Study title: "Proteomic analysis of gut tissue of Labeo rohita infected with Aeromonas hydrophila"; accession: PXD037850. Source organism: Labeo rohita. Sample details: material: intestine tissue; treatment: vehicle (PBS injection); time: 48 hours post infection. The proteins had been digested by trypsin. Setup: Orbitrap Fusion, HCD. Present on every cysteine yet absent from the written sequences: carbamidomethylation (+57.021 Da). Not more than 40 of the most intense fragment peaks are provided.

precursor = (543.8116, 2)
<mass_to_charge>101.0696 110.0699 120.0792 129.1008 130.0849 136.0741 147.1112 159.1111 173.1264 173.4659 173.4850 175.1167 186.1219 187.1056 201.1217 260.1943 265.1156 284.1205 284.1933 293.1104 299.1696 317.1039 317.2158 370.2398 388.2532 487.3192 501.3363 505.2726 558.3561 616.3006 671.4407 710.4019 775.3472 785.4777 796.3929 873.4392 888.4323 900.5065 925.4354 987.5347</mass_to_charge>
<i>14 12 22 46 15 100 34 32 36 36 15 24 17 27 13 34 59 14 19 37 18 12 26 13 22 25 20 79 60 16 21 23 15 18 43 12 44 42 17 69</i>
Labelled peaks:
Imm-Q 101.0696
y1-H2O 129.1008
y1-NH3 130.0849
y1 147.1112
a2 159.1111
b2 187.1056
y2 260.1943
b3-H2O 284.1205
int(LAV) 284.1933
int(NLA) 299.1696
int(SDN) 317.1039
y3-H2O 370.2398
y3 388.2532
y4 487.3192
y5 558.3561
y6 671.4407
y7 785.4777
y8 900.5065
y9 987.5347
Suggested sequence: VSDNLAVQLK [0.99]
Calculated monoisotopic mass: 1085.6081 Da; Precursor mass error: +0.5 ppm; Bonds covered: 9 of 9; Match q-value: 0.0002; Measured neutral mass: 1085.609 Da; Order not shown by the fragments: none